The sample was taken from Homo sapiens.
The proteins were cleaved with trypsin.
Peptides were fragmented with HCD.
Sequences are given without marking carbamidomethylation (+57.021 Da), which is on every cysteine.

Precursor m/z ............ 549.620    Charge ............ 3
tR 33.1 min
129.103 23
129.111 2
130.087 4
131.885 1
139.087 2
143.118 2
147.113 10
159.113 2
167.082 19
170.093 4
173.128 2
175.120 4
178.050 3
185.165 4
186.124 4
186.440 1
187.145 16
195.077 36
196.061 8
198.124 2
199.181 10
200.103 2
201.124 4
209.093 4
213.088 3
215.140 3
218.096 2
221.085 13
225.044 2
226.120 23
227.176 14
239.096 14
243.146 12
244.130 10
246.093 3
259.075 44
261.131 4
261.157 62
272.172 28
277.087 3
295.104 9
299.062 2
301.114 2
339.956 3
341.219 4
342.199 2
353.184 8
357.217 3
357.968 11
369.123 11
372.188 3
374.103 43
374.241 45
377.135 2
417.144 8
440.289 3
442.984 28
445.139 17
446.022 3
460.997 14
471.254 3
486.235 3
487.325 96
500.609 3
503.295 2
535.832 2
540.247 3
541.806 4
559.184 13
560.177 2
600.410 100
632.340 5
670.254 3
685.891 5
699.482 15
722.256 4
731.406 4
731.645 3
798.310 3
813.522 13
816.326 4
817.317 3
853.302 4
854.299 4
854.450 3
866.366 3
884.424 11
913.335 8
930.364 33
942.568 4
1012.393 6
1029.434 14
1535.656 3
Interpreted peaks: [(147.113, "y1"), (261.157, "y2"), (374.241, "y3"), (487.325, "y4"), (600.410, "y5"), (699.482, "y6"), (813.522, "y7"), (942.568, "y8"), (535.832, "y9++"), (685.891, "y12++"), (277.087, "b2"), (129.103, "y1-H2O"), (130.087, "y1-NH3"), (243.146, "y2-H2O"), (244.130, "y2-NH3"), (357.217, "y3-NH3"), (213.088, "b2-CH4SO"), (259.075, "b2-H2O"), (374.103, "b3-H2O"), (445.139, "b4-H2O"), (559.184, "b5-H2O"), (816.326, "b7-H2O"), (930.364, "b8-H2O"), (1029.434, "b9-H2O"), (199.181, "int(IL-CO)"), (227.176, "int(IL)"), (301.114, "int(DAN)"), (341.219, "int(LIN)"), (372.188, "int(NKE)"), (440.289, "int(NVIL)"), (486.235, "int(NKEN)")]
Best candidate: EM[+15.9949]DANKENVILINK
Estimated probability: 0.99
Mods: oxidation on M2
Molecular formula: C69H119N19O25S
Calculated mass: 1645.8345 Da
Share of listed intensity explained: 61%
Bond coverage: 10 of 13
Protein match: Large subunit GTPase 1 homolog (LSG1, Q9H089)
Species: Homo sapiens
Measured neutral mass: 1645.838 Da
Residues the ladder does not order: E1-M2, D3-N5